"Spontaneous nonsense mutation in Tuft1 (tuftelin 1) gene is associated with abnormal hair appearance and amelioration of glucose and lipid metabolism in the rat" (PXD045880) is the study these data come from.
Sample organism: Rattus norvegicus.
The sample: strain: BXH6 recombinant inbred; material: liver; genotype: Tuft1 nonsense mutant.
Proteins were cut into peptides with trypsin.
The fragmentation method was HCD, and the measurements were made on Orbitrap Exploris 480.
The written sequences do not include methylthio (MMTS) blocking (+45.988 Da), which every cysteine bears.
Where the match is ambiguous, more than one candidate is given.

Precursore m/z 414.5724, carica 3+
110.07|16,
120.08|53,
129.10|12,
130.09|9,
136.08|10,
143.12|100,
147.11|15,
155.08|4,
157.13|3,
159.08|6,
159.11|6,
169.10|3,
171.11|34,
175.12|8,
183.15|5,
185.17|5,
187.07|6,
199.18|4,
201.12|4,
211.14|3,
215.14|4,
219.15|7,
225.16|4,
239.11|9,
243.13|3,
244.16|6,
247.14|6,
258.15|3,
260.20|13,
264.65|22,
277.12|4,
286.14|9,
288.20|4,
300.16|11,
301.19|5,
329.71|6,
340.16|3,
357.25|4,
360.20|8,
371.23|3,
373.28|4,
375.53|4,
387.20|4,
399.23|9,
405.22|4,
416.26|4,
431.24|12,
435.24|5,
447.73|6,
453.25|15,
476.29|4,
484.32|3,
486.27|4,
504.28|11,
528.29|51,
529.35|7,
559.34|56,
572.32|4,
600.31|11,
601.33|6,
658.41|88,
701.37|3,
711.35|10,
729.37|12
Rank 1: VFVTGPLPAQGR (firm, 99%)
PTMs: none
Calculated mass: 1240.6928 Da
Cleavages seen: 6 of 11
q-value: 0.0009
Order not fixed by the main ion series: V1-F2, V3-G5, P6-L7, Q10-G11
Peak labels:
120.08 immonium F
175.12 y1
219.15 a2
247.14 b2
258.15 internal VTG
264.65 y5++
360.20 y3
405.22 internal FVTG
431.24 y4
476.29 a5
486.27 b5-H2O
504.28 b5
528.29 y5